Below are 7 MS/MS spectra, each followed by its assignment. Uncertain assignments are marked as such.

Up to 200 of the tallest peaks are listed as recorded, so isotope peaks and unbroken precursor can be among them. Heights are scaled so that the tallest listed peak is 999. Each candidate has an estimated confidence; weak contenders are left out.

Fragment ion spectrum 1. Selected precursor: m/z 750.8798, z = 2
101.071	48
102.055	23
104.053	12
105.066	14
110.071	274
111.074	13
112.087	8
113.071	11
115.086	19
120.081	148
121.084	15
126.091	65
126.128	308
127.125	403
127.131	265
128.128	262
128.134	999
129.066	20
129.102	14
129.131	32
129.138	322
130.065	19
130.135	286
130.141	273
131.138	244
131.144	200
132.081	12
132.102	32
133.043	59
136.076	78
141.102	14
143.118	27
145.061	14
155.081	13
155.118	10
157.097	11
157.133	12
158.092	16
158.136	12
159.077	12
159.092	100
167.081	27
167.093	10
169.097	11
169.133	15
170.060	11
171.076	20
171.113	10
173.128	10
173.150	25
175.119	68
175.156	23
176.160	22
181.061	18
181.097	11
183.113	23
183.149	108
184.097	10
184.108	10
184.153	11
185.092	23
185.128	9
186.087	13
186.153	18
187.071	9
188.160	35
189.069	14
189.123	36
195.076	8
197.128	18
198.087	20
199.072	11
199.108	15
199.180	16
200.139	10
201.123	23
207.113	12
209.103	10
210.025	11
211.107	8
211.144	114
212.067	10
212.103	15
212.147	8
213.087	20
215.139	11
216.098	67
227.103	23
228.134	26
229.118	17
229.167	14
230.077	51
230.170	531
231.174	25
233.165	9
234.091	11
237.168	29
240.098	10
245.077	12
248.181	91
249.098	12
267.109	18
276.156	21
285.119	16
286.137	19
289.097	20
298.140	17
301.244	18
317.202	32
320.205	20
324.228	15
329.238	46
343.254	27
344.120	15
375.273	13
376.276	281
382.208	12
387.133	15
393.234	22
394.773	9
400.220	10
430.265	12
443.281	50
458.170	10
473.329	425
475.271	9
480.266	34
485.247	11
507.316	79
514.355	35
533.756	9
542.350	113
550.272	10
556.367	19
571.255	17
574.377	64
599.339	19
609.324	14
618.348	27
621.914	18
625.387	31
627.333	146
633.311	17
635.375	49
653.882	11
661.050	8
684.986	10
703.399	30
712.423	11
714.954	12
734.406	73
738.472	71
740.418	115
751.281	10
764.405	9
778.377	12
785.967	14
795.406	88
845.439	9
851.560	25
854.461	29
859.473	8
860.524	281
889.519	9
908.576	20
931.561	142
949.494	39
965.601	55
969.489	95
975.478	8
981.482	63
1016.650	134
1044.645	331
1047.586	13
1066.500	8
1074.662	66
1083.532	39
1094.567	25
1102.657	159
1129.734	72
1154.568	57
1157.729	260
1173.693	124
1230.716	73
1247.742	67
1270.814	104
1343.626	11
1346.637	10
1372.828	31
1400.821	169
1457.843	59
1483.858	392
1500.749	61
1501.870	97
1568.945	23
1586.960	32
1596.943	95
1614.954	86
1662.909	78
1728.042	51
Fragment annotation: y1 at 132.10, y2 at 189.12, y3 at 276.16, b1 at 393.23, b2 at 480.27, b3 at 627.33, b4 at 740.42, b5 at 854.46, b6 at 969.49, b7 at 1083.53, b8 at 1154.57, y2-H2O at 171.11, y5-H2O at 400.22, b3-H2O at 609.32, b7-NH3 at 1066.50, a3 at 599.34, a4 at 712.42, p at 1500.75, imm(F) at 120.08, imm(Y) at 136.08, whole tag at 230.17, reporter ion at 126.13, reporter ion at 127.13, reporter ion at 127.13, reporter ion at 128.13, reporter ion at 128.13, reporter ion at 129.13, reporter ion at 129.14, reporter ion at 130.14, reporter ion at 130.14, reporter ion at 131.14, reporter ion at 131.14, imm(F) M+1 at 121.08, whole tag M+1 at 231.17
Sequence: (tmt)-YSFINDNAASGI
Posterior probability: 90%
PTMs: a TMT 6/10/11-plex tag on the N-terminus
Calculated monoisotopic mass: 1499.7459 Da
Protein match: Isoform 2 of Protein wntless homolog (WLS, Q5T9L3-2)
Species: Homo sapiens
Order taken from the database: none

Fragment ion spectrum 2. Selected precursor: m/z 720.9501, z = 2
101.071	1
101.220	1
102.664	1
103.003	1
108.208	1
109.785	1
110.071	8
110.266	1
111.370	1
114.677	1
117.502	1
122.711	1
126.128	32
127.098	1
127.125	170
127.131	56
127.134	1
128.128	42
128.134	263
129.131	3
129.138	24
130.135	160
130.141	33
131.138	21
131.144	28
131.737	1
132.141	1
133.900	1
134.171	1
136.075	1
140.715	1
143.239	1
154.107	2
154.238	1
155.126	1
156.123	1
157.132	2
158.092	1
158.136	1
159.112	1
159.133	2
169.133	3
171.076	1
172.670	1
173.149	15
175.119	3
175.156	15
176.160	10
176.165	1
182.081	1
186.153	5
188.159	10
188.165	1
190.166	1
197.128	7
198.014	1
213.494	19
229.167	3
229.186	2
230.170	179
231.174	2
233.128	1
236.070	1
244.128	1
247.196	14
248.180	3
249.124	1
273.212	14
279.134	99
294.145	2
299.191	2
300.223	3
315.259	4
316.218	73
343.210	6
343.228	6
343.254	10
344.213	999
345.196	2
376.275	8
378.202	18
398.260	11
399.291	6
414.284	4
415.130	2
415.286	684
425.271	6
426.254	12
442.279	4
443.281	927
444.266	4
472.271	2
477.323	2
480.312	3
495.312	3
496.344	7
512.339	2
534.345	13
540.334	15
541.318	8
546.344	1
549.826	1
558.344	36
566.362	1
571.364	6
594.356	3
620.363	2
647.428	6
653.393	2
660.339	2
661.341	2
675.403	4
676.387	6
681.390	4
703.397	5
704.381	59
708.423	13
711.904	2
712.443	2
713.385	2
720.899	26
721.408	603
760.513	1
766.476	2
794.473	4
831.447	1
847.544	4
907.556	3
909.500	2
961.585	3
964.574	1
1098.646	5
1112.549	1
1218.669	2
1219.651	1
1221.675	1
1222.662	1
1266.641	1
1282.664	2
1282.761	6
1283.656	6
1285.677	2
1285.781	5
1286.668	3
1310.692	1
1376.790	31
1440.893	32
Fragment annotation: y1 at 376.28, y2 at 477.32, y3 at 534.35, y4 at 647.43, y5 at 760.51, y6 at 847.54, y7 at 961.59, y8 at 1098.65, y8++ at 549.83, b1 at 343.25, b2 at 480.31, b3 at 594.36, b4 at 681.39, b5 at 794.47, b6 at 907.56, b7 at 964.57, y8-NH3++ at 541.32, a1 at 315.26, a3 at 566.36, a4 at 653.39, a5 at 766.48, p-NH3++ at 712.44, p at 1440.89, imm(H) at 110.07, whole tag at 230.17, reporter ion at 126.13, reporter ion at 127.13, reporter ion at 127.13, reporter ion at 127.13, reporter ion at 128.13, reporter ion at 128.13, reporter ion at 129.13, reporter ion at 129.14, reporter ion at 130.14, reporter ion at 130.14, reporter ion at 131.14, reporter ion at 131.14, reporter ion M+1 at 132.14, whole tag M+1 at 231.17
Sequence: (tmt)-LHNSLIGTK(tmt)
Posterior probability: 60%

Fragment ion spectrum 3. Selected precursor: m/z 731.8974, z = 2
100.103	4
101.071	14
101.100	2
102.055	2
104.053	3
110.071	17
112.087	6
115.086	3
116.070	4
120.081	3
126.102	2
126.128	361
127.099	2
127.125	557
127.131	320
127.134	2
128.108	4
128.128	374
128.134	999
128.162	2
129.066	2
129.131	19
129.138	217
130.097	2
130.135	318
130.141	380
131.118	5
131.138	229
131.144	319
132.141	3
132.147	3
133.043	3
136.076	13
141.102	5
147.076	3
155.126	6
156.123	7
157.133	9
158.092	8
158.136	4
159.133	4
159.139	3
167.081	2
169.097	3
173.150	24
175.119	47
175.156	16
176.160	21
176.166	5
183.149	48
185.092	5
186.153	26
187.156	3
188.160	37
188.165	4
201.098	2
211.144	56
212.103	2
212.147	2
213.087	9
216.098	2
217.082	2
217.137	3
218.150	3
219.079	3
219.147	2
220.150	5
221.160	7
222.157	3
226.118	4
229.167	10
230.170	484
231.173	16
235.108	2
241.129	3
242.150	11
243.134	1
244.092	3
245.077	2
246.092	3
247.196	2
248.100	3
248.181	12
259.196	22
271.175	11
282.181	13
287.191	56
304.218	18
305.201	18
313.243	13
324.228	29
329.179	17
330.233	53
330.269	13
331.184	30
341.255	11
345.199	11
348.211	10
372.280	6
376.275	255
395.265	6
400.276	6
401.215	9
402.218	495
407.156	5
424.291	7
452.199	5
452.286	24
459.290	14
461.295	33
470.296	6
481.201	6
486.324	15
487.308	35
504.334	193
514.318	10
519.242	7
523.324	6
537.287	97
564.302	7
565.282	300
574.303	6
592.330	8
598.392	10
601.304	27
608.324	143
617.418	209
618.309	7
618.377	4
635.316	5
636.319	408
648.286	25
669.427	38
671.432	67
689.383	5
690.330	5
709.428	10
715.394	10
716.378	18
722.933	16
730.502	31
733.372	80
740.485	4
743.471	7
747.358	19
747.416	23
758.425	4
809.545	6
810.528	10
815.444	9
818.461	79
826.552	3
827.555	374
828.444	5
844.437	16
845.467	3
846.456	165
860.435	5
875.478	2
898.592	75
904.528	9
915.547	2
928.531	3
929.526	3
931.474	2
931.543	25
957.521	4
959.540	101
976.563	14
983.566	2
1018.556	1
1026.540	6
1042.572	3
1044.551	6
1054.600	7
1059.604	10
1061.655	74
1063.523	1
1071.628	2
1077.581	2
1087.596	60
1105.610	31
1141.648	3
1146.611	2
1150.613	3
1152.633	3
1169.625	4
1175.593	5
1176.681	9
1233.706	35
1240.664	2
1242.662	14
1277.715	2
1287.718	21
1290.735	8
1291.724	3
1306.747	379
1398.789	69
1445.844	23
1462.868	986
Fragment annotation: y1 at 175.12, y6 at 747.42, y9 at 1063.52, b1 at 287.19, b2 at 400.28, b3 at 514.32, b5 at 716.38, b6 at 844.44, b7 at 957.52, b8 at 1044.55, b9 at 1175.59, y1-NH3 at 158.09, y2-NH3 at 271.18, y3-NH3 at 402.22, y8-H2O at 931.47, b8-H2O at 1026.54, a1 at 259.20, a2 at 372.28, a3 at 486.32, a7 at 929.53, imm(Q) at 101.07, imm(M) at 104.05, imm(R-NH3) at 112.09, whole tag at 230.17, reporter ion at 126.13, reporter ion at 127.13, reporter ion at 127.13, reporter ion at 127.13, reporter ion at 128.13, reporter ion at 128.13, reporter ion at 129.13, reporter ion at 129.14, reporter ion at 130.14, reporter ion at 130.14, reporter ion at 131.14, reporter ion at 131.14, reporter ion M+1 at 132.14, reporter ion M+1 at 132.15, whole tag M+1 at 231.17
Sequence: (tmt)-GLNSDQLSMLR
Posterior probability: 90%
PTMs: a TMT 6/10/11-plex tag on the N-terminus
Calculated monoisotopic mass: 1461.7813 Da
Protein match: Signal transducer and activator of transcription 2 (STAT2, P52630)
Species: Homo sapiens
Order taken from the database: S4-D5

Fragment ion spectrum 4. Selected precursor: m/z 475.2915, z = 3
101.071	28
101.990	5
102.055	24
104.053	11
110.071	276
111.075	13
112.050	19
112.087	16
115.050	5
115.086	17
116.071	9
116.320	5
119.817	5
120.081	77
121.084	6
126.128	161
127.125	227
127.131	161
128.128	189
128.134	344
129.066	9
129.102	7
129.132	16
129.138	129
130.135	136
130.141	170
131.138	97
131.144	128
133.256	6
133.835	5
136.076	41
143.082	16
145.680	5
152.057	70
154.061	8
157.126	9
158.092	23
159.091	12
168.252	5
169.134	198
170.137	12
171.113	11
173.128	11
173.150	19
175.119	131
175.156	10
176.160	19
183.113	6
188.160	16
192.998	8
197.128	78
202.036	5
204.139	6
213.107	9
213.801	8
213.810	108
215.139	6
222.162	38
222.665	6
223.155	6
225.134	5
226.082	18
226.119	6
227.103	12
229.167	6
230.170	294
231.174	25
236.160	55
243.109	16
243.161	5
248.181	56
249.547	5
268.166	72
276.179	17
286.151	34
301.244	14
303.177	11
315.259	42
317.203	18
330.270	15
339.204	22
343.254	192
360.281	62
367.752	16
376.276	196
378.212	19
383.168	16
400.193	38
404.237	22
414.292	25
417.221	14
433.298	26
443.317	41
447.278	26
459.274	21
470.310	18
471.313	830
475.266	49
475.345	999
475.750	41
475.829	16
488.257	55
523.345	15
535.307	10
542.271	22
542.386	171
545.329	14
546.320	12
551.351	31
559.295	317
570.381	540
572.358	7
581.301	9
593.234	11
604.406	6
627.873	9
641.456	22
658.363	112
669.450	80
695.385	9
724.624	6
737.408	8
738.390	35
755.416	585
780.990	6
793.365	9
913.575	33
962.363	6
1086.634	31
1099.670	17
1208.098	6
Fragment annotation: y1 at 175.12, y2 at 303.18, y3 at 417.22, y4 at 488.26, y5 at 559.30, y6 at 658.36, y7 at 755.42, y7++ at 378.21, b1 at 343.25, b2 at 471.31, b3 at 570.38, b4 at 669.45, y1-NH3 at 158.09, y2-NH3 at 286.15, y3-NH3 at 400.19, y5-NH3 at 542.27, y7-NH3 at 738.39, a1 at 315.26, a2 at 443.32, a3 at 542.39, a4 at 641.46, internal-AA-CO at 115.09, internal-AA at 143.08, internal-VP-CO at 169.13, internal-VA at 171.11, internal-VP at 197.13, internal-NQ at 243.11, internal-PVA at 268.17, internal-PVAA at 339.20, internal-PVAANQ at 581.30, imm(Q) at 101.07, imm(R-NH3) at 112.09, whole tag at 230.17, reporter ion at 126.13, reporter ion at 127.13, reporter ion at 127.13, reporter ion at 128.13, reporter ion at 128.13, reporter ion at 129.13, reporter ion at 129.14, reporter ion at 130.14, reporter ion at 130.14, reporter ion at 131.14, reporter ion at 131.14, internal-VP-CO M+1 at 170.14, whole tag M+1 at 231.17
Sequence: (tmt)-LQVVPVAANQR
Posterior probability: 99%
PTMs: a TMT 6/10/11-plex tag on the N-terminus
Calculated monoisotopic mass: 1422.8510 Da
Protein match: Tenascin-X (TNXB, P22105)
Species: Homo sapiens
Order taken from the database: none

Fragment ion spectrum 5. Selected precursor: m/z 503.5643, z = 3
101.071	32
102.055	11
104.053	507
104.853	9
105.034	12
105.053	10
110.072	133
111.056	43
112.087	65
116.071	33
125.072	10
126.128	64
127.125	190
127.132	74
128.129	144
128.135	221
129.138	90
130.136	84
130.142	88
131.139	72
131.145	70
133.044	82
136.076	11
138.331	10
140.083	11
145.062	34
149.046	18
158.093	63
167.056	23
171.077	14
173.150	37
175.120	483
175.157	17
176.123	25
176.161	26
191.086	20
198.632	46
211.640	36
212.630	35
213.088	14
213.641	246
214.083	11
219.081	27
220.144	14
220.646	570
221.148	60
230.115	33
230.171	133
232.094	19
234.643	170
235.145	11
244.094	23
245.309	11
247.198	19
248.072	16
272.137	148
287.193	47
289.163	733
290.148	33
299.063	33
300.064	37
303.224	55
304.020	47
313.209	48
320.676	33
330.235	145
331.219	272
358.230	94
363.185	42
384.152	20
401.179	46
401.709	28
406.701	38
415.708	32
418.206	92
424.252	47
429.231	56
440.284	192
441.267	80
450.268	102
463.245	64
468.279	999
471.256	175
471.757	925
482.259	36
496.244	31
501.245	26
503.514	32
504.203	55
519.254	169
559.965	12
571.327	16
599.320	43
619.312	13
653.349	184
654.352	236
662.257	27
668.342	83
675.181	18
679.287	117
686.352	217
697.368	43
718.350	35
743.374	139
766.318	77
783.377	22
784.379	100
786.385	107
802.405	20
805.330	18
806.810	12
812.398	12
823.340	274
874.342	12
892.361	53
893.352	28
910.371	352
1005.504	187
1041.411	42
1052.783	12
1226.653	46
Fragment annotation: y1 at 175.12, y2 at 290.15, y3 at 418.21, y4 at 519.25, y5 at 679.29, y6 at 766.32, y7 at 823.34, y8 at 910.37, y9 at 1041.41, b1 at 331.22, b2 at 468.28, b2++ at 234.64, b3 at 599.32, b4 at 686.35, b5 at 743.37, b6++ at 415.71, y1-NH3 at 158.09, y2-H2O at 272.14, y3-NH3 at 401.18, y4-H2O at 501.25, y5-NH3 at 662.26, y7-H2O at 805.33, y8-H2O at 892.36, y8-NH3 at 893.35, b2-H2O at 450.27, b4-H2O at 668.34, b5-H2O++ at 363.19, b6-H2O at 812.40, b6-H2O++ at 406.70, a1 at 303.22, a2 at 440.28, a3 at 571.33, internal-SG at 145.06, internal-MS-CO at 191.09, internal-SGS-H2O at 214.08, internal-MS at 219.08, internal-TQ at 230.12, internal-SGS at 232.09, internal-QD at 244.09, internal-SC(cam) at 248.07, imm(Q) at 101.07, imm(M) at 104.05, imm(H) at 110.07, imm(R-NH3) at 112.09, imm(C(cam)) at 133.04, whole tag at 230.17, reporter ion at 126.13, reporter ion at 127.13, reporter ion at 127.13, reporter ion at 128.13, reporter ion at 128.14, reporter ion at 129.14, reporter ion at 130.14, reporter ion at 130.14, reporter ion at 131.14, reporter ion at 131.15, y1 M+1 at 176.12, b2++ M+1 at 235.15
Sequence: (tmt)-THMSGSC(cam)TQDR
Posterior probability: 99%
PTMs: a TMT 6/10/11-plex tag on the N-terminus and carbamidomethylation on C7
Calculated monoisotopic mass: 1507.6711 Da
Protein match: Zinc finger CCHC domain-containing protein 3 (ZCCHC3, Q9NUD5)
Species: Homo sapiens
Order taken from the database: none

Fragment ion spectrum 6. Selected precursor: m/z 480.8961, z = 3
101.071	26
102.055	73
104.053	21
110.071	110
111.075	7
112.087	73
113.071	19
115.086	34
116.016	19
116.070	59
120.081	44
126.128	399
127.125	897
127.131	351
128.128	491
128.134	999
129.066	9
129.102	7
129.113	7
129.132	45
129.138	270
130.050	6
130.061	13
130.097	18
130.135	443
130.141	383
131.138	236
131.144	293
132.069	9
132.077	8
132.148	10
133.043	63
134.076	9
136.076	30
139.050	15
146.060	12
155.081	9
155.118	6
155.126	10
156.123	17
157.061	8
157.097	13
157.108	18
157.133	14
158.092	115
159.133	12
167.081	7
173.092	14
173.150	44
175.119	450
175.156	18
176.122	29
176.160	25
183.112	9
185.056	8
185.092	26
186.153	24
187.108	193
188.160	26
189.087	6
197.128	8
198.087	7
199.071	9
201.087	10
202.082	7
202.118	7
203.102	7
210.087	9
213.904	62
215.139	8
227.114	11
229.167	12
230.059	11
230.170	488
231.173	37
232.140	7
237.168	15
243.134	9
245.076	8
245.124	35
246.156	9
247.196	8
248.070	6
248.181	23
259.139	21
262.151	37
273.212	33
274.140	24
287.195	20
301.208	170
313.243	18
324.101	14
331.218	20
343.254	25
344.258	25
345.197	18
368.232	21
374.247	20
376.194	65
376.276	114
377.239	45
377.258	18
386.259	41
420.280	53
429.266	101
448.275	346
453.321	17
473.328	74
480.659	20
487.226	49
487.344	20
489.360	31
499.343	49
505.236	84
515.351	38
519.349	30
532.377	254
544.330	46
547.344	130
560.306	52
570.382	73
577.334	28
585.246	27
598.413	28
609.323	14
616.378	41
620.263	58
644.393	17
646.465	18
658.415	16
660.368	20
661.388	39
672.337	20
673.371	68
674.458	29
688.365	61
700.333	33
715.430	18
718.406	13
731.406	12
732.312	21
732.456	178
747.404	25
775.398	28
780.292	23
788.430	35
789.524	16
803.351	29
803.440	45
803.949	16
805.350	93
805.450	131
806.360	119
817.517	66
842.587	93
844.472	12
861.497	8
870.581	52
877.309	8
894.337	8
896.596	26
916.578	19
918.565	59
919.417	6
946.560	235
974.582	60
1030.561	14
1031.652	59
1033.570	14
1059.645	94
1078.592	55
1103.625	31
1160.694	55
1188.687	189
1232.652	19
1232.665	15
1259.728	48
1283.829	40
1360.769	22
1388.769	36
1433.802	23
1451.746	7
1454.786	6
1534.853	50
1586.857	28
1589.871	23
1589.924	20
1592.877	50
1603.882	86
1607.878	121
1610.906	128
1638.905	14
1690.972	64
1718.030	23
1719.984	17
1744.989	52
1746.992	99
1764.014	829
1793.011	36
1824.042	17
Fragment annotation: y1 at 175.12, y2 at 262.15, y3 at 376.19, y4 at 505.24, y5 at 620.26, y6 at 780.29, y7 at 894.34, b1 at 301.21, b2 at 448.28, b3 at 547.34, b4 at 661.39, y1-H2O at 157.11, y1-NH3 at 158.09, y2-NH3 at 245.12, y4-H2O at 487.23, y7-NH3 at 877.31, b6-NH3 at 919.42, a1 at 273.21, a2 at 420.28, a3 at 519.35, imm(E) at 102.06, imm(R-NH3) at 112.09, imm(F) at 120.08, imm(R) at 129.11, imm(C(cam)) at 133.04, whole tag at 230.17, reporter ion at 126.13, reporter ion at 127.13, reporter ion at 127.13, reporter ion at 128.13, reporter ion at 128.13, reporter ion at 129.13, reporter ion at 129.14, reporter ion at 130.14, reporter ion at 130.14, reporter ion at 131.14, reporter ion at 131.14, reporter ion M+1 at 132.15, y1 M+1 at 176.12, whole tag M+1 at 231.17
Sequence: (tmt)-AFVNC(cam)DENSR
Posterior probability: 99%
PTMs: a TMT 6/10/11-plex tag on the N-terminus and carbamidomethylation on C5
Calculated monoisotopic mass: 1439.6666 Da
Protein match: Polymeric immunoglobulin receptor (PIGR, P01833)
Species: Homo sapiens
Order taken from the database: none

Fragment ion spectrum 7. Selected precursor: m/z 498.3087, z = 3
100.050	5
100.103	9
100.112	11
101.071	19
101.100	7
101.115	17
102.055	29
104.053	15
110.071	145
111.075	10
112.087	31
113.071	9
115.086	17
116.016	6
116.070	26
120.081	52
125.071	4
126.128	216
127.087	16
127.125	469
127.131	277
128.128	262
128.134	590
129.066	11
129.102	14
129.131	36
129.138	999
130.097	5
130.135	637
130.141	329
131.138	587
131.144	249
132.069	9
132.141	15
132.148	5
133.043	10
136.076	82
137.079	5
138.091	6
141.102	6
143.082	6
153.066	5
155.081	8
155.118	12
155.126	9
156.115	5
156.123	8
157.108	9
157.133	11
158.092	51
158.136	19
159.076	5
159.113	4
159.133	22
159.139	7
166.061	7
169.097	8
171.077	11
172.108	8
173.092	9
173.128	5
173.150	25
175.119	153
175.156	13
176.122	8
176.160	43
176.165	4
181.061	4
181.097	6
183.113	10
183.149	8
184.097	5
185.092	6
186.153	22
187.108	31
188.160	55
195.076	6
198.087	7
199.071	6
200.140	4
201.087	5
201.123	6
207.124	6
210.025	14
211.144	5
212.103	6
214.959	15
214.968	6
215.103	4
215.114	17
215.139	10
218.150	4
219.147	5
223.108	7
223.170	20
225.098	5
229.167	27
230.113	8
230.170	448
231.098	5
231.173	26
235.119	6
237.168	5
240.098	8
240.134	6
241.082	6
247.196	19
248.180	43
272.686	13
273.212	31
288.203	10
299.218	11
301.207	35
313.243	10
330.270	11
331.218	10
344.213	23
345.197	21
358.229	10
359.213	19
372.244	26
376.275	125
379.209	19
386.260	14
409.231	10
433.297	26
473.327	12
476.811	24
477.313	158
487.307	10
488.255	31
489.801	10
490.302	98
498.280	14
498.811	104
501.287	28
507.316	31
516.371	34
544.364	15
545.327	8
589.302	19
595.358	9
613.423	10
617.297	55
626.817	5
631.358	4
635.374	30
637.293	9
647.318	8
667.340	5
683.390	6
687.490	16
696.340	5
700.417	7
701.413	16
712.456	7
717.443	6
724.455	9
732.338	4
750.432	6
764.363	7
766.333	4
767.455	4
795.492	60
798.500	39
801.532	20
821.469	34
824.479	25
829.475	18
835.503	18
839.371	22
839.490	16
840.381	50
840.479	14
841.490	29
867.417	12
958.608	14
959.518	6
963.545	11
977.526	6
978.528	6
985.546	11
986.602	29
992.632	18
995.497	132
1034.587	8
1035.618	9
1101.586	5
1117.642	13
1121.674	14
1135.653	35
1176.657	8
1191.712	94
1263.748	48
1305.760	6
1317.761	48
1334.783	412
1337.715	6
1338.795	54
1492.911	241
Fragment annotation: y1 at 376.28, y2 at 507.32, y3 at 635.37, y4 at 992.63, y5 at 1121.67, b1 at 301.21, b2 at 372.24, b3 at 501.29, b5 at 986.60, b6 at 1117.64, a1 at 273.21, a5 at 958.61, p at 1492.91, imm(Q) at 101.07, imm(E) at 102.06, imm(M) at 104.05, whole tag at 230.17, reporter ion at 126.13, reporter ion at 127.13, reporter ion at 127.13, reporter ion at 128.13, reporter ion at 128.13, reporter ion at 129.13, reporter ion at 129.14, reporter ion at 130.14, reporter ion at 130.14, reporter ion at 131.14, reporter ion at 131.14, reporter ion M+1 at 132.14, reporter ion M+1 at 132.15, whole tag M+1 at 231.17
Sequence: (tmt)-AAEK(tmt)QMK(tmt)
Posterior probability: 90%
PTMs: a TMT 6/10/11-plex tag on the N-terminus, a TMT 6/10/11-plex tag on K4 and a TMT 6/10/11-plex tag on K7
Calculated monoisotopic mass: 1491.9052 Da
Protein match: Calreticulin (CALR, P27797)
Species: Homo sapiens
Order taken from the database: none

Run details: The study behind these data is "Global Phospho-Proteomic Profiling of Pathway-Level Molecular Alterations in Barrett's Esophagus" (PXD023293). Material from Homo sapiens was analysed. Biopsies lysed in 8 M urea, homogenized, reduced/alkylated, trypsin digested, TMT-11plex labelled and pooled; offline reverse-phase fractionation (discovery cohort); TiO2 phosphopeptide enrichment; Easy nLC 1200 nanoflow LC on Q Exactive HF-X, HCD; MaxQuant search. Digestion: trypsin. MS used: Q Exactive HF-X. Where isotope peaks gave a fragment's charge, it was converted to its singly charged m/z.